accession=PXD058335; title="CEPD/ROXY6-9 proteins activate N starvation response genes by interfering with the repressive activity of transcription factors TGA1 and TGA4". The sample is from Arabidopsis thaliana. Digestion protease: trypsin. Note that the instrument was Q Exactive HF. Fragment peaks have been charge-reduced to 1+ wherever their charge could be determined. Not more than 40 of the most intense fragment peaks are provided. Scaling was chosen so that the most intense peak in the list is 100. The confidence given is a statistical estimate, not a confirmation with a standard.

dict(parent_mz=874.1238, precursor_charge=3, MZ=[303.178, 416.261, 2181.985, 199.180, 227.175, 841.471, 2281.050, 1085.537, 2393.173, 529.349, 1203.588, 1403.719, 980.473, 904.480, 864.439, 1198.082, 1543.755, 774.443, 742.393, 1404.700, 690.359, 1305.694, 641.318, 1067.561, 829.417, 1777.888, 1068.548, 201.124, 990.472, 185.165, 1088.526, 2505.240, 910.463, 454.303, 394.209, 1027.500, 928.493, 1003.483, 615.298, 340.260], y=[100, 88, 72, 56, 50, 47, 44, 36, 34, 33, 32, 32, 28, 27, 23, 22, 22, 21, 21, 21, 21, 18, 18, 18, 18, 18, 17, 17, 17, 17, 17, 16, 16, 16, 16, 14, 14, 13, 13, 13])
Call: ILKEEEVSSSLCSAGVGVISCIIQR
Confidence: very likely, 90%
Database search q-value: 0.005
Order not shown by the fragments: K3-E6, S9-C21, Q24-R25
Explained peaks: y_2 = 303.18, y_3 = 416.26, y_4 = 529.35, b_2 = 227.18, b_6 = 742.39, b_7 = 841.47, b_8 = 928.49, b_10-NH3 = 1085.54, a_2 = 199.18